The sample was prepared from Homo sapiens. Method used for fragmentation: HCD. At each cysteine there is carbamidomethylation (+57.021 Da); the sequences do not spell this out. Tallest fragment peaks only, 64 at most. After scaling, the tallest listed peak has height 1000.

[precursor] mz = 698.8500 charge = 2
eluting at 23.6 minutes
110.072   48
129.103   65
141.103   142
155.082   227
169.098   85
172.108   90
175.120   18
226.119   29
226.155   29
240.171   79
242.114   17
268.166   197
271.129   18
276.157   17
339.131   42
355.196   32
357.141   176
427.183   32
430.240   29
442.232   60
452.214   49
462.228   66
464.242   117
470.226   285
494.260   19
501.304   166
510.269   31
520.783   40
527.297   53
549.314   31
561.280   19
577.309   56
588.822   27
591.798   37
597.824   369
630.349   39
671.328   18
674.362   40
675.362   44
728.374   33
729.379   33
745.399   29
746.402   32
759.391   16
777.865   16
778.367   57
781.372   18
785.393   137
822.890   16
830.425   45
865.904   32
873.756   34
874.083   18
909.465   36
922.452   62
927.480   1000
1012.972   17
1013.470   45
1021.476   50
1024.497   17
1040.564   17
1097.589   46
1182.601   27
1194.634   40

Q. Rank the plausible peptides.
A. SDPGLPAEEPKEK (prob. 0.90)

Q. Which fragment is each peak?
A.
y8+	927.480
y11++	597.824
b5+	470.226
PG internal	155.082
PGL internal	268.166
b4+	357.141
y4+	501.304
PA-CO internal	141.103
y8++	464.242
PA internal	169.098
y1-H2O+	129.103
a5+	442.232
b5-H2O+	452.214
y10+	1097.589
y7+	830.425
b4-H2O+	339.131
y9++	520.783
y11+	1194.634
y5+	630.349
y8-H2O+	909.465
PAEE internal	427.183
EPK internal	355.196
PK internal	226.155
y11-H2O++	588.822
b11++	561.280
y9+	1040.564
y2+	276.157
y6+	759.391

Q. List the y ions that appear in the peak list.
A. y2, y4, y5, y6, y7, y8, y9, y10 and y11.